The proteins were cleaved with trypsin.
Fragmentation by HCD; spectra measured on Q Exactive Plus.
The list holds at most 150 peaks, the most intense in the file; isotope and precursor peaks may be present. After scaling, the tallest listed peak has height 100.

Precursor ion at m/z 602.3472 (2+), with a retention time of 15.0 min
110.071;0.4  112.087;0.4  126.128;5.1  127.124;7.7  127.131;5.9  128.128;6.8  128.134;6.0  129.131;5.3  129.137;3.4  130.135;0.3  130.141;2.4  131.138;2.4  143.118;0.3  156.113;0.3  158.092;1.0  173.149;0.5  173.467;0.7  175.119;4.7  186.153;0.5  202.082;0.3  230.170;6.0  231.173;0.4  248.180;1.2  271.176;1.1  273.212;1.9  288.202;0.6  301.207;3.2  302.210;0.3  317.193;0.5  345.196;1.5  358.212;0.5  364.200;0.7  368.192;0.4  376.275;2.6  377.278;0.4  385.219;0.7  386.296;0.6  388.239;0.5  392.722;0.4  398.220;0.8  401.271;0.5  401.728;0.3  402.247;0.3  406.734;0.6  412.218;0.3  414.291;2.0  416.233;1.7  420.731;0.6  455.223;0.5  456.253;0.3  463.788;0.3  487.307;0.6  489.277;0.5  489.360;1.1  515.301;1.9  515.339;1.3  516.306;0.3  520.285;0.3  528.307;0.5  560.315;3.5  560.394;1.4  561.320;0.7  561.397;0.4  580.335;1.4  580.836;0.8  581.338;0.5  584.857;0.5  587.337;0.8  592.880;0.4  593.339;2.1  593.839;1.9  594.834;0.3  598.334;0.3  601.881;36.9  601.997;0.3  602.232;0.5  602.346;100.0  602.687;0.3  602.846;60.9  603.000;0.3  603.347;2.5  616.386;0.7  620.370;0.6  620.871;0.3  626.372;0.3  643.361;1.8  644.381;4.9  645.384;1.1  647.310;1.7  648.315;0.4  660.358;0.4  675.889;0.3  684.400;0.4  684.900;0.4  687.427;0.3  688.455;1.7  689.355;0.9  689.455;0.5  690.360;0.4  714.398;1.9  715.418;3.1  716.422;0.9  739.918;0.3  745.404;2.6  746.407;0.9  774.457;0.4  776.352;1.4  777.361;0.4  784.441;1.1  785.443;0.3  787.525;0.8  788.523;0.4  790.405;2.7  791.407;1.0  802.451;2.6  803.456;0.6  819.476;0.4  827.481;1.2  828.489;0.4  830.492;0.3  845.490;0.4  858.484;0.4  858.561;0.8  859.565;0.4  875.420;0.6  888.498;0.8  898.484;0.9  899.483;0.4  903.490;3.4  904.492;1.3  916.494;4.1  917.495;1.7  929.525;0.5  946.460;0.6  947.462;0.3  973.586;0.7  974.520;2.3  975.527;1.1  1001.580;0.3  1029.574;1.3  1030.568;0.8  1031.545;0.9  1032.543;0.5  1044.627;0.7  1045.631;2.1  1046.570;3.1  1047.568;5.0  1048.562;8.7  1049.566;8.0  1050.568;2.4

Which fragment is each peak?
112.087 → imm(R-NH3)
126.128 → reporter
127.124 → reporter
127.131 → reporter
128.128 → reporter
128.134 → reporter
129.131 → reporter
129.137 → reporter
130.135 → reporter
130.141 → reporter
131.138 → reporter
158.092 → y_1-NH3
175.119 → y_1
230.170 → whole tag
231.173 → whole tag M+1
271.176 → y_2-NH3
273.212 → a_1
288.202 → y_2
301.207 → b_1
302.210 → b_1 M+1
385.219 → y_3-NH3
386.296 → a_2
402.247 → y_3
414.291 → b_2
489.277 → y_4
515.339 → b_3
560.315 → y_5
561.320 → y_5 M+1
593.339 → precursor-H2O++
593.839 → precursor-H2O++ M+1
602.346 → precursor++
602.846 → precursor++ M+1
603.347 → precursor++ M+2
616.386 → a_4
626.372 → b_4-H2O
644.381 → b_4
645.384 → b_4 M+1
687.427 → a_5
689.355 → y_6
690.360 → y_6 M+1
715.418 → b_5
716.422 → b_5 M+1
774.457 → a_6
784.441 → b_6-H2O
785.443 → b_6-H2O M+1
790.405 → y_7
791.407 → y_7 M+1
802.451 → b_6
803.456 → b_6 M+1
888.498 → a_7
898.484 → b_7-H2O
899.483 → b_7-H2O M+1
903.490 → y_8
904.492 → y_8 M+1
916.494 → b_7
917.495 → b_7 M+1
1001.580 → a_8
1029.574 → b_8

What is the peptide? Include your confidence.
[TMT6plex]-ALTEASNLR, secure
Likely interfering peptide: [TMT6plex]-DAVQAIK[TMT6plex] (2+), giving y_1 376.275, b_2 416.233, y_2 489.360, b_3 515.301, y_3 560.394, b_4 643.361, y_4 688.455, b_5 714.398, y_5 787.525, b_6 827.481, y_6 858.561